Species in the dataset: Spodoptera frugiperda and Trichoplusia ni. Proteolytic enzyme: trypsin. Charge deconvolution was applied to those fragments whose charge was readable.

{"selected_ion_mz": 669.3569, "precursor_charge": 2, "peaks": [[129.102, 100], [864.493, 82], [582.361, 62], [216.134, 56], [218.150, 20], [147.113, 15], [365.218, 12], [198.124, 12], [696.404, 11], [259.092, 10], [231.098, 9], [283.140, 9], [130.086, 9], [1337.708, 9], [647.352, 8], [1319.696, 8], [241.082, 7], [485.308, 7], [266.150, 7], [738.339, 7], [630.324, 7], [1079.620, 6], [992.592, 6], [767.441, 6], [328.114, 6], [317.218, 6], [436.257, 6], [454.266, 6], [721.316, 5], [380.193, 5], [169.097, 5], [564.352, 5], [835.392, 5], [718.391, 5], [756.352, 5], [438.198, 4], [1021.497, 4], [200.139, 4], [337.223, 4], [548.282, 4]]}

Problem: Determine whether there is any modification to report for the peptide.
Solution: Nope.

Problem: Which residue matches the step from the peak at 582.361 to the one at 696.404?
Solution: They sit 114.043 apart, and that matches asparagine (N) (residue mass 114.043).

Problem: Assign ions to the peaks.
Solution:
147.113: y1 +K
218.150: y2 +A
317.218: y3 +V
485.308: y5 +PA
582.361: y6 +P
696.404: y7 +N
767.441: y8 +A
864.493: y9 +P
992.592: y10 +K
1079.620: y11 +S
259.092: b2 +EE
756.352: b7
1021.497: b10 +PPA
129.102: y1-H2O
130.086: y1-NH3
200.139: y2-H2O
241.082: b2-H2O
328.114: b3-H2O
738.339: b7-H2O
835.392: b8-H2O
231.098: a2
1337.708: parent
169.097: internal PA
198.124: internal SK-H2O
216.134: internal SK
266.150: internal PPA
283.140: internal PAN
365.218: internal PPAV
380.193: internal PANP
436.257: internal PPAVA
548.282: internal PANPPA

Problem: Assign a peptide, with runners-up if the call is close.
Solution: EESKPANPPAVAK, probability 99%

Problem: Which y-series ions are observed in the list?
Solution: y1, y2, y3, y5, y6, y7, y8, y9, y10 and y11.